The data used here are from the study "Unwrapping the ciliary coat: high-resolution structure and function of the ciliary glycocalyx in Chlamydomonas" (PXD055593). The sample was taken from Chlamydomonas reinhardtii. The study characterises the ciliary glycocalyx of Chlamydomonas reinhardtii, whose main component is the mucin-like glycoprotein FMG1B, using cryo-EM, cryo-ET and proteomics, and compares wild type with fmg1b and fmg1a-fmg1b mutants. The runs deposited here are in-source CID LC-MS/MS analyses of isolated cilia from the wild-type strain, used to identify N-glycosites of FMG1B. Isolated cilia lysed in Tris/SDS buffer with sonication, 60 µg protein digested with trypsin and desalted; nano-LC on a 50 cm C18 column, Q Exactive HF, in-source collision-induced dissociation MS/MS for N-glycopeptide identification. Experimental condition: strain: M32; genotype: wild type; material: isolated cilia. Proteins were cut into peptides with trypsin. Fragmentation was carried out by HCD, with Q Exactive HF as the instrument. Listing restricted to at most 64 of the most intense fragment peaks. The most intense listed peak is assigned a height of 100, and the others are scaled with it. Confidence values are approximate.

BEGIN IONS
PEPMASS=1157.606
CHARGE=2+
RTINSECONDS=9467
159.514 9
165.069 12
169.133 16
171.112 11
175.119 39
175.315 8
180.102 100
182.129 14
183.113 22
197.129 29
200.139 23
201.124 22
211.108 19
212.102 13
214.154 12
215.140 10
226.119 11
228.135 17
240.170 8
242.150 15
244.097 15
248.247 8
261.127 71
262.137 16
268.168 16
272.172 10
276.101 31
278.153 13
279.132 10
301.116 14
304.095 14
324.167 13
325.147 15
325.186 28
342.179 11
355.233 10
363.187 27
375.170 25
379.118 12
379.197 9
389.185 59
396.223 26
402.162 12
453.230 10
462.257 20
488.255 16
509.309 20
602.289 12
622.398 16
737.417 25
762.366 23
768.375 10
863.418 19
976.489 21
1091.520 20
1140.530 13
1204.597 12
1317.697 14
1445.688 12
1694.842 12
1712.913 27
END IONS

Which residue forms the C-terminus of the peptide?
Lysine (K).

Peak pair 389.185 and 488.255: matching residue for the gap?
The observed gap, 99.070, agrees with the residue mass of valine (V), 99.068.

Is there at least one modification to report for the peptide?
Yes. Modification(s): oxidation on M2.

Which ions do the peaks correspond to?
y2 +DK = 262.137; y3 +T = 363.187; y4 +V = 462.257; y7 +GNE = 762.366; y8 +T = 863.418; y9 +L = 976.489; y10 +D = 1091.520; y11 +L = 1204.597; y12 +L = 1317.697; y16 = 1712.913; b2 +LM[Oxidation] = 261.127; b3 +Q = 389.185; b4 +V = 488.255; b5 +N = 602.289; b2-CH4SO = 197.129; b3-CH4SO = 325.186; internal-PGL = 268.168; internal-GNE = 301.116; internal-QVN = 342.179; internal-LQL = 355.233; internal-M[Oxidation]QV = 375.170; internal-PGLQ = 396.223; internal-TGNE = 402.162; internal-PGLQL = 509.309

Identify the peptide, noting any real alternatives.
LM[Oxidation]QVNPGLQLLDLTGNEVTDK
Est. probability: 99%
Competing matches: n/a

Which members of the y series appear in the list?
y2, y3, y4, y7, y8, y9, y10, y11, y12 and y16.

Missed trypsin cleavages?
Zero missed sites.

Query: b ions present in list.
b2, b3, b4 and b5.

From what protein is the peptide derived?
Flagellar associated protein (CHLRE_09g397993v5, A0A2K3DES5), residues 37 to 57.